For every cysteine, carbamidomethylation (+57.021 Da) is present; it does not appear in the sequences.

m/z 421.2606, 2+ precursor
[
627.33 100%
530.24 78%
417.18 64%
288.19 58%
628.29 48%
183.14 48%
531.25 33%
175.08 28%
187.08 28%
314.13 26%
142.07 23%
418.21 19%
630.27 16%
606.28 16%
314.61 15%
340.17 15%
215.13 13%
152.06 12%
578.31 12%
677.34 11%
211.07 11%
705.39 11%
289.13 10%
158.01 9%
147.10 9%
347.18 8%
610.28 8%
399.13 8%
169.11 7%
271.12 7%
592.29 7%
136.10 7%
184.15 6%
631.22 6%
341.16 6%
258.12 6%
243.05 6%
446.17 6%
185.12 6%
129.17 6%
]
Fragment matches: 175.08 is y1 +R, 288.19 is y2 +L, 417.18 is y3 +E, 530.24 is y4 +I, 627.33 is y5 +P, 314.13 is y5++, 215.13 is b2 +LT, 158.01 is y1-NH3, 271.12 is y2-NH3, 399.13 is y3-H2O, 610.28 is y5-NH3, 187.08 is a2, 418.21 is y3 isotope, 531.25 is y4 isotope, 628.29 is y5 isotope
Candidate: LTPIELR [almost certain, 99%]
PTMs: none | Chemical formula: C38H68N10O11 | Error: -0.3 ppm | Intensity explained: 65% | Bond coverage: 5 of 6 | Protein match: Isoleucine--tRNA ligase (ileS, Q10YK7) | Position in protein: 120-126 | Protein's organism: Trichodesmium erythraeum | Measured neutral mass: 840.507 Da | Residues whose order the peaks leave open: L1-T2

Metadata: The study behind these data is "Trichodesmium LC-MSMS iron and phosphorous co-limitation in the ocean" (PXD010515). Species: Trichodesmium erythraeum IMS101. Sample conditions: strain: IMS101. Proteolysis was carried out with trypsin. Data were collected on Orbitrap Fusion. Expect fragment mass errors of up to 0.5 m/z.